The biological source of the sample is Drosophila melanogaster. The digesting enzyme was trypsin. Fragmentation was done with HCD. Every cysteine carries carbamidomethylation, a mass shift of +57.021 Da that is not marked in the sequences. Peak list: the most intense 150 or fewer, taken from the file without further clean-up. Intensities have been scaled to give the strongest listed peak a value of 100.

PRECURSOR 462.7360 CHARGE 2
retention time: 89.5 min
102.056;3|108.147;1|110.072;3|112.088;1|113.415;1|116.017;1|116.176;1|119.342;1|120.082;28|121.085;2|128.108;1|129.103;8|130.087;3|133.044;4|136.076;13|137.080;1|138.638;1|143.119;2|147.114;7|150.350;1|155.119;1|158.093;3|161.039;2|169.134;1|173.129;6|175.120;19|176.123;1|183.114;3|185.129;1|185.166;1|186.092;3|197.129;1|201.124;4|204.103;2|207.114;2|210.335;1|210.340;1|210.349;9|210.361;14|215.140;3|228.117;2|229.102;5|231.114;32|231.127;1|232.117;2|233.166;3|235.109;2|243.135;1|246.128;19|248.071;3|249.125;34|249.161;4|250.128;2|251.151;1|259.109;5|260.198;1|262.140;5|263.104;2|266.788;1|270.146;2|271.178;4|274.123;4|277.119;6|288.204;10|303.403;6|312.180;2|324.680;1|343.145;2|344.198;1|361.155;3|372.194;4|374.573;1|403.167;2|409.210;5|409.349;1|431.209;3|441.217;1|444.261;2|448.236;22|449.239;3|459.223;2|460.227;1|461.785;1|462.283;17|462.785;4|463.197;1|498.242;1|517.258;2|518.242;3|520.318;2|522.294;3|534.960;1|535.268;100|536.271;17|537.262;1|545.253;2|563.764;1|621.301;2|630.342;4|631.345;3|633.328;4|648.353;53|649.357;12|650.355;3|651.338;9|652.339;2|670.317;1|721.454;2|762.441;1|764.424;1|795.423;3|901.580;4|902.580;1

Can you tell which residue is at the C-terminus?
Residue: arginine (R).

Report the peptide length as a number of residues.
Residue count: 7.

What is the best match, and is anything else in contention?
EFLSCIR, probability 99%

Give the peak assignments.
102.056 a1, 112.088 immonium R-NH3, 120.082 immonium F, 121.085 immonium F 13C, 133.044 immonium C(cam), 158.093 y1-NH3, 173.129 internal-LS-CO, 175.120 y1, 176.123 y1 13C, 183.114 internal-LS-H2O, 201.124 internal-LS, 246.128 internal-CI-CO, 248.071 internal-SC, 249.125 a2, 250.128 a2 13C, 259.109 b2-H2O, 271.178 y2-NH3, 274.123 internal-CI, 277.119 b2, 288.204 y2, 324.680 y5²⁺, 343.145 internal-LSC-H2O, 361.155 internal-LSC, 372.194 b3-H2O, 431.209 y3-NH3, 448.236 y3, 449.239 y3 13C, 459.223 b4-H2O, 460.227 b4-H2O 13C, 517.258 y4-H2O, 518.242 y4-NH3, 535.268 y4, 536.271 y4 13C, 630.342 y5-H2O, 631.345 y5-H2O 13C, 648.353 y5, 649.357 y5 13C, 650.355 y5 13C2, 795.423 y6

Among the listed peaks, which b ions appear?
b2.

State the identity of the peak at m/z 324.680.
What appears at m/z 324.680 is y5²⁺, namely the last 5 residues (LSCIR), charge 2+.